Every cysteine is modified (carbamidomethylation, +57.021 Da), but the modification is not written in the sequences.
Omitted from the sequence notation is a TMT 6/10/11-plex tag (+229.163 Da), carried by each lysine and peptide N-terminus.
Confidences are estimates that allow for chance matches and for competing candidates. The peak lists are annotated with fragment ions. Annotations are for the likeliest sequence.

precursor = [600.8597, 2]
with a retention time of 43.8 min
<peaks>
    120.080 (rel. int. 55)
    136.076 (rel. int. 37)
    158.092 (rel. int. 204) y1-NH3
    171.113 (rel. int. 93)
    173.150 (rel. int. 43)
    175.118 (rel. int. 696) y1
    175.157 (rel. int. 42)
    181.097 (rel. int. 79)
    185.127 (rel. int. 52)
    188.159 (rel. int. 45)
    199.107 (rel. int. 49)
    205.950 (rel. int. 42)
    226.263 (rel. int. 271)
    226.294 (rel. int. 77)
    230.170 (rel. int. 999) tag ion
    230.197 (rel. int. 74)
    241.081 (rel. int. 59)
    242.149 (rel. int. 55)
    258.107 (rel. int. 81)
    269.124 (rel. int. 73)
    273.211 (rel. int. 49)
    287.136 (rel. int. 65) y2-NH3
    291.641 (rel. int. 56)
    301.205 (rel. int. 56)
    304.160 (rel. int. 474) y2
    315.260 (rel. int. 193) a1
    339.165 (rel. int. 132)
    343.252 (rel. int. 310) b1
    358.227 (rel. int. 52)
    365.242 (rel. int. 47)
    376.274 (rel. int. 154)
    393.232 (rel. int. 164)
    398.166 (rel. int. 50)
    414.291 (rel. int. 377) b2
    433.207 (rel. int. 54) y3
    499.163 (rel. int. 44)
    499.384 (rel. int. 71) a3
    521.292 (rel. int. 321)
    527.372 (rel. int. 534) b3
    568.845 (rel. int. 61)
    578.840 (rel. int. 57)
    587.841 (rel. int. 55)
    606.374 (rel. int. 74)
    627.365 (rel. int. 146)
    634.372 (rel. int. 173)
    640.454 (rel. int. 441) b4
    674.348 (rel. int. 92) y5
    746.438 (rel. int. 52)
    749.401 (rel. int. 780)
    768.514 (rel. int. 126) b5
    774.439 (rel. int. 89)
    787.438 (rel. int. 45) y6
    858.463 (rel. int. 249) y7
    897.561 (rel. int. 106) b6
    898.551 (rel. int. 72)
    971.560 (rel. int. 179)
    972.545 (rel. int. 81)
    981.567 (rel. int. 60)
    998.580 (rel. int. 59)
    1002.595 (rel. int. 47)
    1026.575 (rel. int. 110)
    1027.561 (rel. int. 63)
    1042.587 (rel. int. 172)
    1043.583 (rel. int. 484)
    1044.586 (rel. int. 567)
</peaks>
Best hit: LALLQEER
Certainty: almost certain
Runners-up: none
Modified residues: only the fixed ones
Molecular formula: C50[13C]4H94N13[15N]O16
Share of listed intensity explained: 47%
Bonds covered: 7 of 7
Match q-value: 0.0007
Measured neutral mass: 1199.705 Da

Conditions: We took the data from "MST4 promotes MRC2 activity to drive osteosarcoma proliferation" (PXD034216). This one is from Homo sapiens. Sample conditions: strain: SaOS-2; material: osteosarcoma cells; tmt mix: MST4 overexpression and empty vector control, three replicates each. Peptides were produced with trypsin as the protease. Peptides were fragmented with HCD and the spectra were recorded on Orbitrap Fusion.